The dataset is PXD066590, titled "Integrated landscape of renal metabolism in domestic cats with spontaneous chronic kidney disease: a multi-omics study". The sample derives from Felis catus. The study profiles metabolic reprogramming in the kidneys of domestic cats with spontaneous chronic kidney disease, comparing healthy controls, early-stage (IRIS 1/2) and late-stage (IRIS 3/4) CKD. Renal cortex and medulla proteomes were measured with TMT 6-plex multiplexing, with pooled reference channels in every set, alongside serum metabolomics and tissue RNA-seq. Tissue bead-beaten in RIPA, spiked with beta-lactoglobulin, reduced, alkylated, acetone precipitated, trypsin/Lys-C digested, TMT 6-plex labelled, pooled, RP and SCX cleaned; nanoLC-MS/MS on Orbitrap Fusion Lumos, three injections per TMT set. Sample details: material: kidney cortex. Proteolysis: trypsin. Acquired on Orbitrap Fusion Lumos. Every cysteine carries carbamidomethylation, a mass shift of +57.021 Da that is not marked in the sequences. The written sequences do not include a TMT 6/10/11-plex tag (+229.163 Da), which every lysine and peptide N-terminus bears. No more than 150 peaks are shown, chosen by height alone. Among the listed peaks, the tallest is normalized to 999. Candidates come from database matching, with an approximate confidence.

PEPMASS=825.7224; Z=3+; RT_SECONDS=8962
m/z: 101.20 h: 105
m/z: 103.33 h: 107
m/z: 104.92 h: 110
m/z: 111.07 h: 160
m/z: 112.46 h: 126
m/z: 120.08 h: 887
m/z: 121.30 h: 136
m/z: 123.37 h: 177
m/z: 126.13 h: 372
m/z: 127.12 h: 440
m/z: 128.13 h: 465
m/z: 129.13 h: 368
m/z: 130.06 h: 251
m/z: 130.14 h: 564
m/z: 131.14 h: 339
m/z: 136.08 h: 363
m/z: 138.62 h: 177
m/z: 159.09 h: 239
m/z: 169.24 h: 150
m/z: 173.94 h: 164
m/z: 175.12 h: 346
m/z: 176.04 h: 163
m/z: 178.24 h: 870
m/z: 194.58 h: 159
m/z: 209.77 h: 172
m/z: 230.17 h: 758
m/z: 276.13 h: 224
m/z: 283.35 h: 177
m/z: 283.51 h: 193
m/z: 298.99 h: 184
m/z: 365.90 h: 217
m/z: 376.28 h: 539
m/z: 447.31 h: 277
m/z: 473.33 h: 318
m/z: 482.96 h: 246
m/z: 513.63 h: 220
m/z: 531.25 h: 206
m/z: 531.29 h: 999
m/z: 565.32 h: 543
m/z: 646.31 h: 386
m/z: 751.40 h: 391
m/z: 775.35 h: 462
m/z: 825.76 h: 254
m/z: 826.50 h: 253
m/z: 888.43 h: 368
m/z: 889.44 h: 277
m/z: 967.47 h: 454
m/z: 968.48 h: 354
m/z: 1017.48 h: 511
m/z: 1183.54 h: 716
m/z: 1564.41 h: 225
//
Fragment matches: 120.08 immonium F, 126.13 reporter ion, 127.12 reporter ion, 128.13 reporter ion, 129.13 reporter ion, 130.14 reporter ion, 131.14 reporter ion, 159.09 immonium W, 175.12 y1, 230.17 tag ion, 276.13 int. FQ, 531.29 y5, 565.32 b3, 646.31 y6, 751.40 b4, 775.35 y7, 888.43 y8, 889.44 y8 isotope, 967.47 b6, 968.48 b6 isotope, 1017.48 y9, 1183.54 b8
Ranking:
1) FSTWTDSEFQELEDGGLER [99%]
PTMs: only the fixed ones
Molecular formula: C106[13C]4H160N25[15N]O39
Monoisotopic mass: 2474.1441 Da
Matched intensity: 61%
Backbone bonds with an ion: 10 of 18
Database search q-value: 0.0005
Protein match: Epoxide hydrolase N-terminal domain-containing protein (EPHX1, A0ABI7WRD4)
Residues: 604-622
Taxon: Felis catus
Neutral mass: 2474.145 Da
Residues whose order the peaks leave open: F1-T3, T5-D6, S7-E8, F9-Q10, G15-E18